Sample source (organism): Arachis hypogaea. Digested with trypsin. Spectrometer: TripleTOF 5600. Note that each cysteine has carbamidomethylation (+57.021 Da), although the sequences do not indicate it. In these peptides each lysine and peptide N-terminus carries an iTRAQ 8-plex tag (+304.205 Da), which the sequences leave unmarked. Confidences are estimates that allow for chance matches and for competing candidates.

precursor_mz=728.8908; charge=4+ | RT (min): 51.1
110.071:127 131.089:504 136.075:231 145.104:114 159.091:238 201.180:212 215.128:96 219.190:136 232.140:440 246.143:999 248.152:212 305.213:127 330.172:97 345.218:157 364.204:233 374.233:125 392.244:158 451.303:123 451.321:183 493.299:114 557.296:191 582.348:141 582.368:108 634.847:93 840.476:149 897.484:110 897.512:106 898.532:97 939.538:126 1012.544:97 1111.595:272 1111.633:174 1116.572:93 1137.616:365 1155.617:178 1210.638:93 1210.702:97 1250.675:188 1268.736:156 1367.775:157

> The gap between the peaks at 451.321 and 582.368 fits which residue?
For a gap of 131.047, the match is methionine (M), with residue mass 131.040.

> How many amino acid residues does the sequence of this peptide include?
20 residues in total.

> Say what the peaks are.
110.071 [imm. H] | 136.075 [imm. Y] | 159.091 [imm. W] | 305.213 [intact tag] | 364.204 [b4²⁺] | 392.244 [b1] | 451.321 [y1] | 493.299 [b2] | 582.368 [y2] | 840.476 [b5] | 939.538 [b6] | 1116.572 [y6] | 1137.616 [b8-H2O] | 1155.617 [b8] | 1210.638 [y18²⁺] | 1268.736 [b9] | 1367.775 [b10]

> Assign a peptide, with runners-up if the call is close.
STPHLVDTLVMANLGYWQMK
Estimated probability: 99%

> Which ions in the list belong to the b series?
b1, b2, b4, b5, b6, b8, b9 and b10.

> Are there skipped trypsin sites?
No, none.

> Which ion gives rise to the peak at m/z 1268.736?
At m/z 1268.736 the ion is b9, which denotes the first 9 residues (STPHLVDTL), charge 1+.